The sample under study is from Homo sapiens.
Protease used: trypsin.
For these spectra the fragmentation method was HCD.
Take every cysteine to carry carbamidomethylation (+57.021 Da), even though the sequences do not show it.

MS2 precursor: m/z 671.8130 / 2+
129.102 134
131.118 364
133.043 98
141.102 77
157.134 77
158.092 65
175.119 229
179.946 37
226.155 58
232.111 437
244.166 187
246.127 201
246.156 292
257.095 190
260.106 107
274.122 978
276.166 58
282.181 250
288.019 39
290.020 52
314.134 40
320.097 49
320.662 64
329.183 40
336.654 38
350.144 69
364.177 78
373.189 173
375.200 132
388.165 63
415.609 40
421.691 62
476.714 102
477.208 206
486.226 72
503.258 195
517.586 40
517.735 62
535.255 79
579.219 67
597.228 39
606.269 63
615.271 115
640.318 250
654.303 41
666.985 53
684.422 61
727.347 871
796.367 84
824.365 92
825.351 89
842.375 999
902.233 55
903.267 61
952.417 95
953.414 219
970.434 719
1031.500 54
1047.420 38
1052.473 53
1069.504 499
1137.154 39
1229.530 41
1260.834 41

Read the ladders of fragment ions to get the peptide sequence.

Precursor at m/z 671.8130 and 2+, hence neutral mass 1341.611 Da.

Reading the y ions from the C-terminus, with water plus a proton (19.018) as the start:
y1 175.119: +156.101 = R
y2 246.156: +71.037 = A
y3 375.200: +129.044 = E
y4 503.258: +128.058 = Q
y5 640.318: +137.060 = H
y6 727.347: +87.029 = S
y7 842.375: +115.028 = maybe D
y8 970.434: +128.059 = Q
y9 1069.504: +99.070 = V
y10 1229.530: +160.026 = C(+57.02)
Mass difference, last y ion to MH+: 113.09 = L/I

The b series goes from the N-terminus, and its starting value is a proton (1.007):
b2 274.122: +273.115 = possibly C(+57.02) + L/I, or S + W (order not shown)
b3 373.189: +99.067 = V

Result: LCVQ[115.028]SHQEAR, incomplete where a mass is shown. Mass does not tell L from I, so L stands for either.

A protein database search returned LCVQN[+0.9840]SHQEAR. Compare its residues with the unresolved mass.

N[+0.9840] accounts for the 115.028 gap (calc. 115.027).
Peptide mass: 1341.610 Da (calculated).

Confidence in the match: confident, 99%
Fragment annotation:
  133.043 imm C(cam)
  158.092 y1-17
  175.119 y1
  232.111 int CV-28
  246.127 a2
  246.156 y2
  260.106 int CV
  274.122 b2
  320.662 y5^2
  364.177 y6^2
  373.189 b3
  375.200 y3
  388.165 int CVQ
  421.691 y7^2
  476.714 y8-18^2
  477.208 y8-17^2
  486.226 y4-17
  503.258 y4
  535.255 y9^2
  606.269 y10-18^2
  615.271 y10^2
  640.318 y5
  727.347 y6
  824.365 y7-18
  825.351 y7-17
  842.375 y7
  952.417 y8-18
  953.414 y8-17
  970.434 y8
  1052.473 y9-17
  1069.504 y9
  1229.530 y10